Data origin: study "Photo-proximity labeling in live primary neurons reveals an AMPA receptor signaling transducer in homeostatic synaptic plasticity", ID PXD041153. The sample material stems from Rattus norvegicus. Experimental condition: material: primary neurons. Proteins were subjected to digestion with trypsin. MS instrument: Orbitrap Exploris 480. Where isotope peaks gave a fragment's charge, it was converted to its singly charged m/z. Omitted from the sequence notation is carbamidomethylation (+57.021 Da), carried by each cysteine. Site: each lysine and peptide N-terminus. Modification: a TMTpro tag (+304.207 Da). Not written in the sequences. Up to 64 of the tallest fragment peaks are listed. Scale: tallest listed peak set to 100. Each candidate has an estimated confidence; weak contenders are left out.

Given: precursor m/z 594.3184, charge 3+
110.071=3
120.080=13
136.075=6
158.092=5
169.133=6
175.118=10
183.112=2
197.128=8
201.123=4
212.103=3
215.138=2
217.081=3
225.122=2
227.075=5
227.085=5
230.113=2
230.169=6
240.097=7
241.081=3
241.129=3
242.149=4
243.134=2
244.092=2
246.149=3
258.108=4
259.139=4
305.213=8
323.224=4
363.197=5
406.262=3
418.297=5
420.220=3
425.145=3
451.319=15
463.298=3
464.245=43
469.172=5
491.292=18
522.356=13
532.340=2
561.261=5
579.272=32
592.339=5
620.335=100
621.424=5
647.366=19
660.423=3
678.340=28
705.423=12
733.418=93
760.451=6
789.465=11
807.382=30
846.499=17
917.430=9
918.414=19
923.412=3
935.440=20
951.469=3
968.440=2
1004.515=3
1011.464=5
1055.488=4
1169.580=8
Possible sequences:
1. WELLQQ[+0.9840]VDTSTR (0.98)
Monoisotopic mass: 1779.9328 Da; Precursor error: +0.3 ppm; Intensity explained: 70%; Bond coverage: 10 of 11; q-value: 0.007; Order not fixed by the main ion series: S10-T11
Fragment matches:
  158.092 y1-NH3
  175.118 y1
  215.138 int(EL-CO)
  217.081 int(DT)
  225.122 int(EL-H2O)
  230.113 int(QQ[+0.9840]-CO)
  242.149 int(LQ)
  243.134 int(EL)
  258.108 int(QQ[+0.9840])
  259.139 y2-NH3
  305.213 whole tag
  363.197 y3
  463.298 a1
  464.245 y4
  491.292 b1
  561.261 y5-H2O
  579.272 y5
  592.339 a2
  620.335 b2
  678.340 y6
  705.423 a3
  733.418 b3
  807.382 y7
  846.499 b4
  917.430 y8-H2O
  918.414 y8-NH3
  935.440 y8